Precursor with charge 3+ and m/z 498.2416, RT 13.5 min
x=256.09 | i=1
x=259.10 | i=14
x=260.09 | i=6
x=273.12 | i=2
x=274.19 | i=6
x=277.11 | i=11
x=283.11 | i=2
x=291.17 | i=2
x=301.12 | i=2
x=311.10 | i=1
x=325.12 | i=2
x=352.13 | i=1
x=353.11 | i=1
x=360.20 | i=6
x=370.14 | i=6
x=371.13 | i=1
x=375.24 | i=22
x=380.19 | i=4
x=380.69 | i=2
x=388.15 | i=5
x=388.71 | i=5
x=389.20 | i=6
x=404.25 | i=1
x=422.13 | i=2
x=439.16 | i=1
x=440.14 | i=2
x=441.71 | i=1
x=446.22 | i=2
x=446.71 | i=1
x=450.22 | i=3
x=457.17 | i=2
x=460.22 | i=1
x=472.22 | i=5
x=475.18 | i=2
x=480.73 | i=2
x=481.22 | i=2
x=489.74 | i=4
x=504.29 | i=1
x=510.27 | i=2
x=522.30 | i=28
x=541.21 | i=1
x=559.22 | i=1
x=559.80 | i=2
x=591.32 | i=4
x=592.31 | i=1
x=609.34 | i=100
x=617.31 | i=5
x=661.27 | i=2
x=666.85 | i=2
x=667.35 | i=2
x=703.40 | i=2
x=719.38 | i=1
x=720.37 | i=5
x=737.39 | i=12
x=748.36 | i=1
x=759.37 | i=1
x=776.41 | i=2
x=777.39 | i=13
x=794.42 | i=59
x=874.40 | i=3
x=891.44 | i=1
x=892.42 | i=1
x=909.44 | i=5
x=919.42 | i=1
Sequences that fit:
1. C(cam)RTNEEGELLSGK, probable
Formula: C59H101N19O24S | Calculated mass: 1491.6988 Da | Matched intensity: 2% | From protein: Uncharacterized protein (MXAN_5989, Q1CZP9) | Protein positions: 118-130 | Species: Myxococcus xanthus | Residues the ladder does not order: C1-E5, G7-L9, S11-K13
Assigned peaks:
703.40 → y7
661.27 → b5
291.17 → y3
404.25 → y4
Further peaks fit a co-eluting peptide: SDGQSFTVR/2 at m/z 498.74, with b3 260.09, y2 274.19, y3 375.24, b4 388.15, b5 475.18, y4 522.30, y5 609.34, y6 737.39, y7 794.42, y8 909.44

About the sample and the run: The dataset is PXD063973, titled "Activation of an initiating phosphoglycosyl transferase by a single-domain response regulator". Origin (species): Myxococcus xanthus DK 1622. Experimental condition: strain: DK1622 background; material: cells. The proteins had been digested by trypsin. The measurements used Orbitrap Exploris 480 as the mass spectrometer and HCD for fragmentation.